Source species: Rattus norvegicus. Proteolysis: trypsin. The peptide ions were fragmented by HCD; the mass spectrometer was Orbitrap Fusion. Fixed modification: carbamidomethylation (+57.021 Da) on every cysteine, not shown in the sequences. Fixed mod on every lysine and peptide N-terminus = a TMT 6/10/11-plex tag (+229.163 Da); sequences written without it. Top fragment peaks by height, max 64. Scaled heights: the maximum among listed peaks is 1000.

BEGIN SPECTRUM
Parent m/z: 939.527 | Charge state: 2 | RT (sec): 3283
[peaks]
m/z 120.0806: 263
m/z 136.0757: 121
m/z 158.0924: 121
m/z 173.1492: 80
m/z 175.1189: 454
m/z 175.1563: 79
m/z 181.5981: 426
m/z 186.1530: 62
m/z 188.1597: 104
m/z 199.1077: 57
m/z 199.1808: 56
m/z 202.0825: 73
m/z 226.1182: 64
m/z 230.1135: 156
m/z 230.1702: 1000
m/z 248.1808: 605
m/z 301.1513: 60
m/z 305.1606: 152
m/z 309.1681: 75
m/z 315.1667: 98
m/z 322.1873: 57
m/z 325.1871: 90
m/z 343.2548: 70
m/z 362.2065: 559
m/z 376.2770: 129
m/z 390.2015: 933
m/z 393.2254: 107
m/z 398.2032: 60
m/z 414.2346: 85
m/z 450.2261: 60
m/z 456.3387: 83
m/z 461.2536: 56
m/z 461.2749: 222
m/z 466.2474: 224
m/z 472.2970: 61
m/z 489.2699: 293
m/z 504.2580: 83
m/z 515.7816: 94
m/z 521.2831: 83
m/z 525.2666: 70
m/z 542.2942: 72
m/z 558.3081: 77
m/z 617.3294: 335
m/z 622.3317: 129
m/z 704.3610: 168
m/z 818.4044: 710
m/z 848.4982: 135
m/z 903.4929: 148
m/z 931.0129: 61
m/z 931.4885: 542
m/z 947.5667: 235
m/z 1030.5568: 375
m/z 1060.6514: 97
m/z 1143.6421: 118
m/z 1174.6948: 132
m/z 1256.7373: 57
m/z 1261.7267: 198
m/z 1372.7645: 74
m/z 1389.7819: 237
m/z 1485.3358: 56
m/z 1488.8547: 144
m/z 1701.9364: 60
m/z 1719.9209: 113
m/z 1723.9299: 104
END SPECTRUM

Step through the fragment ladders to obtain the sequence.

The neutral mass calculated from the precursor m/z 939.527 and charge 2+ is 1877.039 Da.

y ladder (C-terminus first), start = water + proton (19.018):
y1 175.1189: +156.1011 = R
y2 322.1873: +147.0684 = F
y3 393.2254: +71.0381 = A
y4 521.2831: +128.0577 = Q
y5 622.3317: +101.0486 = T
y7 848.4982: +226.1665 = a mass that would fit L/I + L/I
y8 947.5667: +99.0685 = V
y9 1060.6514: +113.0847 = L/I
y10 1174.6948: +114.0434 = N
y11 1261.7267: +87.0319 = S
y12 1389.7819: +128.0552 = Q
y13 1488.8547: +99.0728 = V
Remainder from the last y ion to MH+: 389.19 = C(+57.02) with the terminal +229.16

b series, read from the N-terminus, beginning at a proton (1.007):
b1 390.2015: +389.1942 = C(+57.02) with the terminal +229.16
b2 489.2699: +99.0684 = V
b3 617.3294: +128.0595 = Q
b4 704.3610: +87.0316 = S
b5 818.4044: +114.0434 = N
b6 931.4885: +113.0841 = L/I
b7 1030.5568: +99.0683 = V
b8 1143.6421: +113.0853 = L/I

Joining the ladders at b 1143.6421 and y 622.3317: 113.08 = L/I

It matches CVQSNIVLLTQAFR, which is 1877.040 Da by calculation. The steps do not tell L from I, so the letters chosen there are not shown by the ladders.

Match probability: 99%
Assigned peaks: 175.1189 = y1 +R | 322.1873 = y2 +F | 393.2254 = y3 +A | 521.2831 = y4 +Q | 622.3317 = y5 +T | 848.4982 = y7 +LL | 947.5667 = y8 +V | 1060.6514 = y9 +I | 1174.6948 = y10 +N | 1261.7267 = y11 +S | 1389.7819 = y12 +Q | 1488.8547 = y13 +V | 390.2015 = b1 +C | 489.2699 = b2 +V | 617.3294 = b3 +Q | 704.3610 = b4 +S | 818.4044 = b5 +N | 931.4885 = b6 +I | 1030.5568 = b7 +V | 1143.6421 = b8 +L | 158.0924 = y1-NH3 | 305.1606 = y2-NH3 | 504.2580 = y4-NH3 | 1372.7645 = y12-NH3 | 362.2065 = a1 | 461.2749 = a2 | 903.4929 = a6 | 931.0129 = parent-NH3++ | 202.0825 = internal SN | 230.1135 = internal TQ | 301.1513 = internal TQA | 315.1667 = internal VQS | 414.2346 = internal SNIV | 120.0806 = Imm-F | 230.1702 = cleaved tag